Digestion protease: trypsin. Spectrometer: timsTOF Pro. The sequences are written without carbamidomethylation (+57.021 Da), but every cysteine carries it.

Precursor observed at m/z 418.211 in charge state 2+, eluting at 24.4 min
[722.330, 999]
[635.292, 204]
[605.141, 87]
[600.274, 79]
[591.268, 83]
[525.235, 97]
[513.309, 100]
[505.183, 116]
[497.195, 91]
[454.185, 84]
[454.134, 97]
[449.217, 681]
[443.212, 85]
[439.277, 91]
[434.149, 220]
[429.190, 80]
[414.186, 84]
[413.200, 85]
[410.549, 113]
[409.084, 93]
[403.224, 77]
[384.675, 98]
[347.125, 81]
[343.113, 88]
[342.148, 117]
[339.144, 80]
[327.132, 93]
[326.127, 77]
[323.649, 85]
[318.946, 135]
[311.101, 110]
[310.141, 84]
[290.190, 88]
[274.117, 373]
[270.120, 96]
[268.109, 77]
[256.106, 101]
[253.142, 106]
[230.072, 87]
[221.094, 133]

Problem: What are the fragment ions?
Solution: 449.217: y4; 635.292: y5; 722.330: y6; 434.149: int SWC; 505.183: int SWCA

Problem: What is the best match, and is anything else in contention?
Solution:
1. ISWCAAK, probability 0.95

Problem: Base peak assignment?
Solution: Peak m/z 722.330 -> y6: the last 6 residues (SWCAAK), charge 1+.

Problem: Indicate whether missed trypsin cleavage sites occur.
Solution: Missed cleavages: none.

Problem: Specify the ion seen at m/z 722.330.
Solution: m/z 722.330 is assigned as y6, that is, the last 6 residues (SWCAAK), charge 1+.

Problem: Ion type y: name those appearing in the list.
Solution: y4, y5 and y6.